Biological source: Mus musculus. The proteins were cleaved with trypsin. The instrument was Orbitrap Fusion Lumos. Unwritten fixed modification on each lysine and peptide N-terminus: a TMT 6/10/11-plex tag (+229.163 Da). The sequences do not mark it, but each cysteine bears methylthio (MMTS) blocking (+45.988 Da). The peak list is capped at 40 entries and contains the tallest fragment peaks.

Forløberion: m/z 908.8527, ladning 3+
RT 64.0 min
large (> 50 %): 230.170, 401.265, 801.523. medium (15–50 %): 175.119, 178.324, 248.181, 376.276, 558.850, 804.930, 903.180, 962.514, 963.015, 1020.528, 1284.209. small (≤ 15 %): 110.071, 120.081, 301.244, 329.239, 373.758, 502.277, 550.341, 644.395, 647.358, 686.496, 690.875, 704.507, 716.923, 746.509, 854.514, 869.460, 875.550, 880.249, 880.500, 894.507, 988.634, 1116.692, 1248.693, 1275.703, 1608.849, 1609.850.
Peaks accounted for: 175.119 is y1, 230.170 is cleaved tag, 301.244 is a1, 329.239 is b1, 373.758 is y4(2+), 401.265 is b3(2+), 550.341 is y7-NH3(2+), 558.850 is y7(2+), 647.358 is b7(2+), 686.496 is b2, 690.875 is b8(2+), 746.509 is y4, 801.523 is b3, 804.930 is b10(2+), 875.550 is y5, 903.180 is prec-NH3(3+), 962.514 is y14(2+), 963.015 is y14(2+)+i, 988.634 is y6, 1116.692 is y7, 1608.849 is b10, 1609.850 is b10+i
Suggested sequence: VKN(deam)AYEESLDQLETLKR
Estimated confidence: very high
Could also be: -
Molecular formula: C112[13C]12H205N26[15N]3O38
Theoretical neutral mass: 2723.5314 Da
Cleavages seen: 10 of 16
Organism: Mus musculus
Stretches of unproven order: A4-E7, L9-D10, T14-K16